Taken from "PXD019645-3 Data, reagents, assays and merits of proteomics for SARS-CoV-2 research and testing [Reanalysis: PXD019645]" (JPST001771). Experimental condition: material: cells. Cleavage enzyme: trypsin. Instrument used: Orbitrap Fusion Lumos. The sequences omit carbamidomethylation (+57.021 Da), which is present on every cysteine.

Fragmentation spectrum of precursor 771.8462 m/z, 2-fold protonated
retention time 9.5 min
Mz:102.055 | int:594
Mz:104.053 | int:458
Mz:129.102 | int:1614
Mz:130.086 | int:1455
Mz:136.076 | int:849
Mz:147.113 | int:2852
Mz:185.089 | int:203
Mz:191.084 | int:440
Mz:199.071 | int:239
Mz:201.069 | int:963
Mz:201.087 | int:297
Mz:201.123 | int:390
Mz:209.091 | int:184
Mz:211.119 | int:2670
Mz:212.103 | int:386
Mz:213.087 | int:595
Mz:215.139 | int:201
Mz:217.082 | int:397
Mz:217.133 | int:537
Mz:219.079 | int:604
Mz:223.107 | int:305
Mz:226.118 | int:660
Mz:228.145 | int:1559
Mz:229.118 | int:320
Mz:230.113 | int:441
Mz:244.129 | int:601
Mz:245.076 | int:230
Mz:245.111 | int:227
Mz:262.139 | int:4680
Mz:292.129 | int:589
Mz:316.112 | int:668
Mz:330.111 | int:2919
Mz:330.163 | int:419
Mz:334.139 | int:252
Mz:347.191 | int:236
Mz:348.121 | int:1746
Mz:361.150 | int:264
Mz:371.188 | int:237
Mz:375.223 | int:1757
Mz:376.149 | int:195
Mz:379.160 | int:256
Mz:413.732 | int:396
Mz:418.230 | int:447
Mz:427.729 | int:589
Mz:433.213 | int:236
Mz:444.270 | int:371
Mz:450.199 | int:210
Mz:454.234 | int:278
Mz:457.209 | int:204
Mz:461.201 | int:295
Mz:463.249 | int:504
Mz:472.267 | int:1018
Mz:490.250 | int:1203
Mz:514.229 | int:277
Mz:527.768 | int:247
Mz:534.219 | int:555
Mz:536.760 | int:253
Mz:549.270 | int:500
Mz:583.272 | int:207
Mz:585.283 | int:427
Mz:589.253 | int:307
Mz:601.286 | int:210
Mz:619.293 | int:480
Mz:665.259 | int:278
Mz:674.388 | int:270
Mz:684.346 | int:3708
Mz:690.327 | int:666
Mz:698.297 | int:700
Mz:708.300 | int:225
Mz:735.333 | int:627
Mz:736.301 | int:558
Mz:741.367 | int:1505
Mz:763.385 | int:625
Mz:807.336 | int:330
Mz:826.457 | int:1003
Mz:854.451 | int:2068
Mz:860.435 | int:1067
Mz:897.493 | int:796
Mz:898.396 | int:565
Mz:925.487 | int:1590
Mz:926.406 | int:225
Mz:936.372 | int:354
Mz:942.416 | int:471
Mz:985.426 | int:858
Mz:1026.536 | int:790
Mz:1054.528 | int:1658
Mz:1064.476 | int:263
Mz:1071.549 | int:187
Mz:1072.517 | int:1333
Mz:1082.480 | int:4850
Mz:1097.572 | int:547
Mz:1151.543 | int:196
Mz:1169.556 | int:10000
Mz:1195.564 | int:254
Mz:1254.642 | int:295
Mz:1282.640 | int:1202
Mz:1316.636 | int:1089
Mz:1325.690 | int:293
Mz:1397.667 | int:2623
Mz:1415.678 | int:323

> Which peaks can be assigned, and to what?
147.113 [y1 +K] | 347.191 [y3 +AE] | 418.230 [y4 +A] | 549.270 [y5 +M] | 735.333 [y7 +GE] | 898.396 [y8 +Y] | 985.426 [y9 +S] | 1082.480 [y10 +P] | 1195.564 [y11 +L] | 219.079 [b2 +MS] | 348.121 [b3 +E] | 461.201 [b4 +L] | 129.102 [y1-H2O] | 130.086 [y1-NH3] | 330.163 [y3-NH3] | 1064.476 [y10-H2O] | 201.069 [b2-H2O] | 330.111 [b3-H2O] | 191.084 [a2] | 433.213 [a4] | 534.219 [internal PSYGE] | 665.259 [internal PSYGEM] | 102.055 [imm. E] | 104.053 [imm. M] | 136.076 [imm. Y]

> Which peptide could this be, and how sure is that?
MSELPSYGEMAAEK
Confidence in the match: very strong, 99%

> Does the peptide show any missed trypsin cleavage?
It has none.

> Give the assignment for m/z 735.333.
Peak at m/z 735.333, assigned y7: the last 7 residues (GEMAAEK), charge 1+.

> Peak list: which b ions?
b2, b3 and b4.

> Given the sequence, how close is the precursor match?
By calculation the m/z is 771.8444, which means an error of +2.4 ppm.